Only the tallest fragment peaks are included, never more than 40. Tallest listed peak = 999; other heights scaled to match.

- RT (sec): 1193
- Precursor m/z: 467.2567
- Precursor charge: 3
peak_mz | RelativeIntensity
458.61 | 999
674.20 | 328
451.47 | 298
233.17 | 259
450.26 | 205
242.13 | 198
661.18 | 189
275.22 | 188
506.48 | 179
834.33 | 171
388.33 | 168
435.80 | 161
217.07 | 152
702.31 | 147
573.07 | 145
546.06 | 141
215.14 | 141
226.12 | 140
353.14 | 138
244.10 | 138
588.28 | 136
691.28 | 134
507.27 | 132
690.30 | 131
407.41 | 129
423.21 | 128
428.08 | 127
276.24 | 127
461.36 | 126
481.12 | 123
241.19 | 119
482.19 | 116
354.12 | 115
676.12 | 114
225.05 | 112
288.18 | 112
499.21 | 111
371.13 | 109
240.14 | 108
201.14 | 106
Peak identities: 275.22: y2 +KK; 388.33: y3 +L; 588.28: y5 +AE; 702.31: y6 +N; 451.47: y8++ +AQ; 371.13: b3 +QEL; 499.21: b4 +Q; 240.14: b2-H2O; 353.14: b3-H2O; 481.12: b4-H2O; 461.36: parent-H2O+++
Candidate: QELQAQNAELKK
Estimated confidence: 0.99
Other candidates: -
Precursor error: +1.1 ppm
Explained intensity: 24%
Backbone bonds with an ion: 6 of 11
Protein: Uncharacterized protein YhcI (yhcI, P54593)
Neutral mass: 1398.748 Da

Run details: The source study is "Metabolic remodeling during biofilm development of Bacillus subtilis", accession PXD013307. Derived from Bacillus subtilis subsp. subtilis NCIB 3610 = ATCC 6051 = DSM 10. The sample: strain: NCIB 3610; material: pellicle biofilm cells; time: 32 h. The protein sample was treated with trypsin for digestion. Fragmented using HCD. Fragment m/z values are accurate only to about 0.5.